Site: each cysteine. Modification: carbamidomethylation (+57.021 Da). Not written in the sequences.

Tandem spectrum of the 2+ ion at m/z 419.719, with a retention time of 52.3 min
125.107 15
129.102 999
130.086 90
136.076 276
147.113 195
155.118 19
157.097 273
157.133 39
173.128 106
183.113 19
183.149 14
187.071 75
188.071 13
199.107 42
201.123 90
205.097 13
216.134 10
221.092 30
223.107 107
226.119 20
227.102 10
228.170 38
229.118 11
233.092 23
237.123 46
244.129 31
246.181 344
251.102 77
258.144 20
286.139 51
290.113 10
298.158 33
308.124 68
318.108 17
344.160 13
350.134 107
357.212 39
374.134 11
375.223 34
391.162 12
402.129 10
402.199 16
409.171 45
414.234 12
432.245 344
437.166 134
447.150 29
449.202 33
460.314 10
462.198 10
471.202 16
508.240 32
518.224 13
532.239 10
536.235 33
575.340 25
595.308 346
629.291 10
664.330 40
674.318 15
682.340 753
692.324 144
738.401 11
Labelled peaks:
y1+ +K	147.113
y2+ +V	246.181
y3+ +E	375.223
y4+ +G	432.245
y5+ +Y	595.308
y5++	298.158
y6+ +S	682.340
b1+ +[+43.0058]-L	157.097
b2+ +S	244.129
b6+	692.324
y1-NH3+	130.086
y2-H2O+	228.170
y3-H2O+	357.212
y4-H2O+	414.234
y6-H2O+	664.330
b2-H2O+	226.119
b6-H2O+	674.318
a1+	129.102
a2+	216.134
int. GE	187.071
int. EV-CO	201.123
int. YG	221.092
int. SY-CO	223.107
int. EV	229.118
int. SY-H2O	233.092
int. SY	251.102
int. GEV	286.139
int. SYG-H2O	290.113
int. SYG	308.124
int. YGE	350.134
int. SYGE	437.166
int. YGEV	449.202
imm(Y)	136.076
Possible identities:
1. [+43.0058]-LSYGEVK (85%)
Molecular formula: C37H59N9O13
Theoretical neutral mass: 837.4232 Da
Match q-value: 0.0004
Observed mass: 837.423 Da

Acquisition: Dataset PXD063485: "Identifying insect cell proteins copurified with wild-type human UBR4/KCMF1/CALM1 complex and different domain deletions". Sample: Trichoplusia ni. Sample conditions: strain: High Five cells; material: purified recombinant human UBR4/KCMF1/CALM1 complex with copurified insect proteins; extract: HisTrap affinity and size-exclusion purification. The peptides result from digestion with trypsin. MS2 spectra: HCD, acquired on Orbitrap Exploris 480.